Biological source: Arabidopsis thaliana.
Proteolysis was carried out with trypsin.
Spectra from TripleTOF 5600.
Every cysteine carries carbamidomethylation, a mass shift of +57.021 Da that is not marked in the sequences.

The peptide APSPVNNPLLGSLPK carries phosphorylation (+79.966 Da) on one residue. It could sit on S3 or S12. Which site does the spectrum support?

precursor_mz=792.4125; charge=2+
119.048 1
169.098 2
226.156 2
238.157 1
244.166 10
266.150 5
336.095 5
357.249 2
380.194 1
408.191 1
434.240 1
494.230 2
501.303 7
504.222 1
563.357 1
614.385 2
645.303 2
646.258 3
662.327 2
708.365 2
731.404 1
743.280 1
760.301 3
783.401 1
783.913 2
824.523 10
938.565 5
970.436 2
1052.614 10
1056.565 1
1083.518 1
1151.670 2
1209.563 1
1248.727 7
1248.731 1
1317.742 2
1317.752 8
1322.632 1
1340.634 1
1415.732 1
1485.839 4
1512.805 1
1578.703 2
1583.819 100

Localized to S3: APS[Phospho]PVNNPLLGSLPK. Looking at y(5)+ at 501.303, y(8)+ at 824.523 and y(10)+ at 1052.614, the match is with S3, not with S12.

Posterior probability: 0.99
Peaks accounted for:
- prec+, 1583.819
- y(8)+, 824.523
- y(2)+, 244.166
- y(10)+, 1052.614
- y(13)-H3PO4+, 1317.752
- y(5)+, 501.303
- y(9)+, 938.565
- b(3)+, 336.095
- b(7)+, 760.301
- b(6)+, 646.258
- b(7)-H3PO4+, 662.327
- y(6)+, 614.385
- b(9)+, 970.436
- y(3)+, 357.249
- y(2)-H2O+, 226.156
- b(2)+, 169.098
- y(11)+, 1151.670
- y(13)++, 708.365
- b(12)-H2O+, 1209.563
- b(7)-NH3+, 743.280
- b(13)-H2O+, 1322.632
- b(10)+, 1083.518
- y(12)+, 1248.731
- b(5)-H3PO4+, 434.240
- prec-H2O++, 783.401
- y(13)+, 1415.732